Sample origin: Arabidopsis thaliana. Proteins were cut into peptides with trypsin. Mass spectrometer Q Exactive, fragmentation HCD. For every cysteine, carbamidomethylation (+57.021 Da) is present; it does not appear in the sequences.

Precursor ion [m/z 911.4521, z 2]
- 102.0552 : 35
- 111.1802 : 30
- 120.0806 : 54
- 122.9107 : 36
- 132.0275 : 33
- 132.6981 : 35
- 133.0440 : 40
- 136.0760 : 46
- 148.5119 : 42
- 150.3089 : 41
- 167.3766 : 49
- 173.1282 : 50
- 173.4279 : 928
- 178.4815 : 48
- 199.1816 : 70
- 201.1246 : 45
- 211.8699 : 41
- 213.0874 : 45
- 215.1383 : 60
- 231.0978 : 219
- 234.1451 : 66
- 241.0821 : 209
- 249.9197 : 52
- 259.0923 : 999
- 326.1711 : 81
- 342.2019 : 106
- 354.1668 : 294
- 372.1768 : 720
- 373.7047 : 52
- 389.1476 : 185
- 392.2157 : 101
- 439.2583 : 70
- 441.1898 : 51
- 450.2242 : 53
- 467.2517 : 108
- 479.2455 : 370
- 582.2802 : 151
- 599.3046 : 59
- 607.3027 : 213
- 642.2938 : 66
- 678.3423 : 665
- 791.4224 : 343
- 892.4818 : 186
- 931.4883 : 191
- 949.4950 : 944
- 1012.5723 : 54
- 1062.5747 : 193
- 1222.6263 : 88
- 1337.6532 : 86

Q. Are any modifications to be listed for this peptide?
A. Negative.

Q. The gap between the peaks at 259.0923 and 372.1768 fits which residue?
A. The observed gap, 113.0845, agrees with the residue mass of leucine or isoleucine (L/I), 113.0841.

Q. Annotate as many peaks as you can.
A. {"259.0923": "b2", "949.4950": "y10", "372.1768": "b3", "678.3423": "y7", "479.2455": "y5", "791.4224": "y8", "354.1668": "b3-H2O", "231.0978": "a2", "607.3027": "y6", "241.0821": "b2-H2O", "1062.5747": "y11", "931.4883": "y10-H2O", "892.4818": "y9", "389.1476": "int(IDC)", "582.2802": "b5-H2O", "467.2517": "b4-H2O", "342.2019": "int(LID)", "392.2157": "y4", "1222.6263": "y12", "1337.6532": "y13", "234.1451": "y2", "215.1383": "int(TI)", "133.0440": "Imm-C(cam)", "102.0552": "a1"}

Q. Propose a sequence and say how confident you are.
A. {"EELIDCLGTIAQSGTSK": 0.99}

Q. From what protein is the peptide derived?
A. Heat shock protein 90-5, chloroplastic (HSP90-5, Q9SIF2), residues 160 to 176; number of other genes with the same peptide: 1.